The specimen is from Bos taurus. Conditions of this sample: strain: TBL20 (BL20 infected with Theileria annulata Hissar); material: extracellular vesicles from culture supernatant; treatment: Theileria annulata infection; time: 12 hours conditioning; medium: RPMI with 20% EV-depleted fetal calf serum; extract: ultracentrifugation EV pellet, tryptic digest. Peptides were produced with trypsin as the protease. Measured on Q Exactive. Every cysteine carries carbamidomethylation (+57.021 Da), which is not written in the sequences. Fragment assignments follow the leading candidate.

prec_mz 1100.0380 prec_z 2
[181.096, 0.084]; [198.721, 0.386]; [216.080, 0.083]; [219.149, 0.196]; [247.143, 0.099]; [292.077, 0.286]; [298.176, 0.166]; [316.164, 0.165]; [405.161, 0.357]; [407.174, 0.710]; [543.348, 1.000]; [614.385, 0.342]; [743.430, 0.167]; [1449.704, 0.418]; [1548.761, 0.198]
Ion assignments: 543.348 (y5) | 614.385 (y6 +A) | 743.430 (y7 +E) | 1449.704 (y13) | 1548.761 (y14 +V) | 247.143 (b2 +FV) | 407.174 (b3 +C) | 219.149 (a2) | 292.077 (int CM) | 298.176 (int PTV) | 405.161 (int CML)
Candidate: FVCMLVTEDDVFEAPTVVK
Reliability: 0.90
Mods: only the fixed ones | Error: -1.1 ppm | Share of listed intensity explained: 85% | Backbone bonds with an ion: 7 of 18 | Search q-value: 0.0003 | Protein: CD166 antigen (ALCAM, Q9BH13) | Position in protein: 111-129 | Organism: Bos taurus | Neutral mass: 2198.061 Da